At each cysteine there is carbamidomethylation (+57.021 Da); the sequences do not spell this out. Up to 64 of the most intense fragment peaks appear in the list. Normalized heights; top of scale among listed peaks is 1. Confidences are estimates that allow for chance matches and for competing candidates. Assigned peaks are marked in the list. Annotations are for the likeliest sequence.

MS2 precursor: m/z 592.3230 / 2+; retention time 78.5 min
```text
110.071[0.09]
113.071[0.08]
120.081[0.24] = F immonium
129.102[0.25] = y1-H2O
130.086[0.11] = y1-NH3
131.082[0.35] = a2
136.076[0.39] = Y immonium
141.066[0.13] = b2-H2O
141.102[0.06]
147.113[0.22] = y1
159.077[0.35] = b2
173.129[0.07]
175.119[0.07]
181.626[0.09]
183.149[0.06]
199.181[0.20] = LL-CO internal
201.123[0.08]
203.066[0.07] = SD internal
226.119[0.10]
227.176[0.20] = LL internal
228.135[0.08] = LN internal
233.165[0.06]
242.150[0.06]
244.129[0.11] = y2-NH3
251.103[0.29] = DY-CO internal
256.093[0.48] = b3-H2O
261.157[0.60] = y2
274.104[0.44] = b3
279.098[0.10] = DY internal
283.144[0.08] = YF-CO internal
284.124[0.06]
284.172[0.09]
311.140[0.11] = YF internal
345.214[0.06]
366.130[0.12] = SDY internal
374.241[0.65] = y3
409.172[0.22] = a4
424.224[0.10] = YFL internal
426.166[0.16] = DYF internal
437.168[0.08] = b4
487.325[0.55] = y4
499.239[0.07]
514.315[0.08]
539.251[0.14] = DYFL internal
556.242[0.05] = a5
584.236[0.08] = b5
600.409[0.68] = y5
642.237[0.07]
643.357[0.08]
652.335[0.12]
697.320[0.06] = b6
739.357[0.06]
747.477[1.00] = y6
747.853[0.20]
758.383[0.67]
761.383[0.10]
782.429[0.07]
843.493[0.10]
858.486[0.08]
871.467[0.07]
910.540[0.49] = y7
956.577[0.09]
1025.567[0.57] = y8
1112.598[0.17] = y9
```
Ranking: {"ASDYFLLLNK": "confident, 99%"}
Precursor error: +2.5 ppm
Intensity explained: 78%
Protein match: Protein XRP2 (Rp2, G3IFQ5)
Position in protein: 284-293
Residues the ladder does not order: none

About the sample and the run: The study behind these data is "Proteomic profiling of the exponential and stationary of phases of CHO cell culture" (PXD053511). Species: Cricetulus griseus. The sample: strain: CHO-K1GS (non-antibody producing); material: cell pellet; medium: CD FortiCHO with 4 mM L-glutamine; treatment: cycloheximide before harvest; dose: 100 µg/ml for 5 min; time: 96 h (exponential phase). Protease for the digest: trypsin. How were the spectra acquired? On Orbitrap Eclipse, using HCD.